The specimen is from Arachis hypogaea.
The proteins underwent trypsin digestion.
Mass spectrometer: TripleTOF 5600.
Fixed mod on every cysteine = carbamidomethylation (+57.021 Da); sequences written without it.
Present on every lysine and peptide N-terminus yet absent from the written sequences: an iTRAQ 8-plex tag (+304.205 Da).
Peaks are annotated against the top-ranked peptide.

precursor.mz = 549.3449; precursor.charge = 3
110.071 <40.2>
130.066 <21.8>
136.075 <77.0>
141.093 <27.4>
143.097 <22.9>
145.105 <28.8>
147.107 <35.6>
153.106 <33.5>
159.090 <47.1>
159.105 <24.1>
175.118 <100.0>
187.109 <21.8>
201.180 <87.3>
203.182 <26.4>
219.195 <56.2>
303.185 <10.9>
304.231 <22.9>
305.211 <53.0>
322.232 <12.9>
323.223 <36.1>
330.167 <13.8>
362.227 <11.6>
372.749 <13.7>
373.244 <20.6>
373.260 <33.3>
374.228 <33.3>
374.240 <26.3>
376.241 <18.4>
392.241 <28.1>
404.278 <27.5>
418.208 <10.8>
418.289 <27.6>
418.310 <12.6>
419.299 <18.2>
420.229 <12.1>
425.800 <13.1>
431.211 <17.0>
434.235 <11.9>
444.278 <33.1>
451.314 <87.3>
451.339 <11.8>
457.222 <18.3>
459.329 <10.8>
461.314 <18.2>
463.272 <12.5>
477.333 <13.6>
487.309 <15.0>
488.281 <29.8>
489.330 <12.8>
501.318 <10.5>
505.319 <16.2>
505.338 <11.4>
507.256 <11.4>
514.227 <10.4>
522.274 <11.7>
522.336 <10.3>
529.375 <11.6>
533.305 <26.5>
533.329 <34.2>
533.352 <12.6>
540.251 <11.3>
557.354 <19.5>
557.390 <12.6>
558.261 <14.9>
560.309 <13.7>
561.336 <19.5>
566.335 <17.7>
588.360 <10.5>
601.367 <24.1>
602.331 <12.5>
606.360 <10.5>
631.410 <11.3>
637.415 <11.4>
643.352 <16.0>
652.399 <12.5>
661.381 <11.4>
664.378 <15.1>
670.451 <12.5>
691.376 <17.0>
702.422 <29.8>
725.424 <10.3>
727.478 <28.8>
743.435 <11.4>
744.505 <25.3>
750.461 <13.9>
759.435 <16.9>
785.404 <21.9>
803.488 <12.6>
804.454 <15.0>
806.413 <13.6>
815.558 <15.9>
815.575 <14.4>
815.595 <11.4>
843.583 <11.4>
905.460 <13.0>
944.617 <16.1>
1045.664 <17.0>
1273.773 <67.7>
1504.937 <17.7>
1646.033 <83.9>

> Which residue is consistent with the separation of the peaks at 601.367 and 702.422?
They sit 101.055 apart, and that matches threonine (T) (residue mass 101.048).

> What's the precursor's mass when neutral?
1645.013 Da, from (m/z − 1.00728) × 3.

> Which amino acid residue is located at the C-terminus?
R, that is, arginine.

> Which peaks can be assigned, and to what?
175.12: y1, 373.26: y3, 488.28: y4, 601.37: y5, 702.42: y6, 461.31: b1, 744.51: b4, 372.75: b4++, 843.58: b5, 944.62: b6, 1045.66: b7, 1273.77: b9, 670.45: b3-NH3, 727.48: b4-NH3, 815.58: a5, 1646.03: p, 305.21: tag ion

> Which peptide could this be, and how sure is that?
RLLGVTTLDVVR
Confidence: 0.99

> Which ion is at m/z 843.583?
The peak at m/z 843.583 is b5: the first 5 residues (RLLGV), charge 1+.

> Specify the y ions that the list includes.
y1, y3, y4, y5 and y6.

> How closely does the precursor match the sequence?
Theoretical m/z = 549.3471, thus error = -3.9 ppm.

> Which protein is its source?
Malate dehydrogenase (Ahy_A03g011766, A0A445DRP9), residues 185 to 196; it is shared, with other genes numbering 1.